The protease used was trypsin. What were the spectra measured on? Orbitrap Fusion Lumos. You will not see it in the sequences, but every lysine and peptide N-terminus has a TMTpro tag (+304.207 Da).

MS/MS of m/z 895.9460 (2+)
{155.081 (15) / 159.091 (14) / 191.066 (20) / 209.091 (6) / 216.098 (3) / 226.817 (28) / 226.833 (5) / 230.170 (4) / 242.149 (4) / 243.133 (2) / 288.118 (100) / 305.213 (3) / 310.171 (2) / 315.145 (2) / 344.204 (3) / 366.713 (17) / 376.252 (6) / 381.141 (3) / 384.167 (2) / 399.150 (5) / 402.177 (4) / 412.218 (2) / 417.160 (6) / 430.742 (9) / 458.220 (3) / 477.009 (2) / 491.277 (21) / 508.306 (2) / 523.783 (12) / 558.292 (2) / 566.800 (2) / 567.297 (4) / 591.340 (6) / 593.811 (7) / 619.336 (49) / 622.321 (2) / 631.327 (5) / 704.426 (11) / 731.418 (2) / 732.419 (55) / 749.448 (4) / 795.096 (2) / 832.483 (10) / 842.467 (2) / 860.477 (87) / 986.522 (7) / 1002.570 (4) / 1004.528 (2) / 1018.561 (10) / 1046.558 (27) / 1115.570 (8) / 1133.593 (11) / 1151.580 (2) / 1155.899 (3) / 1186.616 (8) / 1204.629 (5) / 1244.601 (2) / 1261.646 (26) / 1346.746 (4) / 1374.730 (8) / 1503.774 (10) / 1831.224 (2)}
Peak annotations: 191.07: y2+, 288.12: y3+, 417.16: y4+, 376.25: b1+, 491.28: b2+, 619.34: b3+, 732.42: b4+, 860.48: b5+, 1046.56: b6+, 1133.59: b7+, 1204.63: b8+, 1261.65: b9+, 1374.73: b10+, 1503.77: b11+, 399.15: y4-H2O+, 842.47: b5-H2O+, 1115.57: b7-H2O+, 1186.62: b8-H2O+, 591.34: a3+, 704.43: a4+, 832.48: a5+, 1018.56: a6+, 155.08: int(PG), 216.10: int(SAG), 242.15: int(QI), 243.13: int(IE), 315.15: int(QW), 384.17: int(QWS-H2O), 402.18: int(QWS), 159.09: immonium W, 305.21: intact tag
First choice: ADQIQWSAGIEPGD, secure, 99%
Formula: C72[13C]7H120N18[15N]2O27
Error: -1.8 ppm
Share of listed intensity explained: 78%
Bonds covered: 12 of 13
Precursor neutral mass: 1789.877 Da
Specificity: one end was not made by the enzyme
Order not fixed by the main ion series: G13-D14